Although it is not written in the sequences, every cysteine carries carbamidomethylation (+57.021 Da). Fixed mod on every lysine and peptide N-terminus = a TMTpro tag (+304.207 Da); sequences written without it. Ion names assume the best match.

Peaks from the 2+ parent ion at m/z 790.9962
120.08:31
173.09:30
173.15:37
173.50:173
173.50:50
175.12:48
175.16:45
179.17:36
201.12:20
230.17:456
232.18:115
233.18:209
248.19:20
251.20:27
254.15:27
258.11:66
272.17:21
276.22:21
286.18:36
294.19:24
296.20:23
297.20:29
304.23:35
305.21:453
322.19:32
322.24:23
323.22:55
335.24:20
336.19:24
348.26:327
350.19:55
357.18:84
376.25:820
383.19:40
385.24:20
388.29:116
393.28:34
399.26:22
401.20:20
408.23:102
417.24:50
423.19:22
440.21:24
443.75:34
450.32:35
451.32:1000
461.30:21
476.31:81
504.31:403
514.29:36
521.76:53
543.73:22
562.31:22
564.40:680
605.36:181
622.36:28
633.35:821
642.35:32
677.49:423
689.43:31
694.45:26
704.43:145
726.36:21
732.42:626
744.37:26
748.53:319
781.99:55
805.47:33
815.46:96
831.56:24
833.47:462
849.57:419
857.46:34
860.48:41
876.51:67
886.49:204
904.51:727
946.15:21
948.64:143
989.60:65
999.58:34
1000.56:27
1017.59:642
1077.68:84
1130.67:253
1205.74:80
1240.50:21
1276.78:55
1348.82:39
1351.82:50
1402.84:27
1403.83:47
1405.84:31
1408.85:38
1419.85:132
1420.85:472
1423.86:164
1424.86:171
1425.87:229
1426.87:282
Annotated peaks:
y1 +K	451.32
y2 +L	564.40
y3 +L	677.49
y4 +A	748.53
y5 +T	849.57
y6 +V	948.64
y7 +E	1077.68
y8 +Q	1205.74
b1 +A	376.25
b2 +Q	504.31
b3 +E	633.35
b4 +V	732.42
b5 +T	833.47
b6 +A	904.51
b7 +L	1017.59
b8 +L	1130.67
y5-H2O	831.56
b5-H2O	815.46
b6-H2O	886.49
b7-H2O	999.58
b7-NH3	1000.56
a1	348.26
a2	476.31
a3	605.36
a4	704.43
a5	805.47
a6	876.51
a7	989.60
prec-H2O++	781.99
internal-TA	173.09
internal-VT	201.12
internal-QE	258.11
internal-TAL	286.18
internal-QEV	357.18
internal-VTAL	385.24
internal-TALL	399.26
internal-EVTA	401.20
intact tag	305.21
Best hit: AQEVTALLK, 99%
Modifications: only the fixed ones
Calculated monoisotopic mass: 1579.9794 Da
Share of listed intensity explained: 70%
Bond coverage: 8 of 8
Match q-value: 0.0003
Residues whose order the peaks leave open: none

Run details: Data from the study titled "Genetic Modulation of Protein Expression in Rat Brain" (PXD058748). The biological source of the sample is Rattus norvegicus. Recorded for this sample: material: whole brain. Protein digestion was performed with trypsin. Instrument: Orbitrap Fusion, HCD.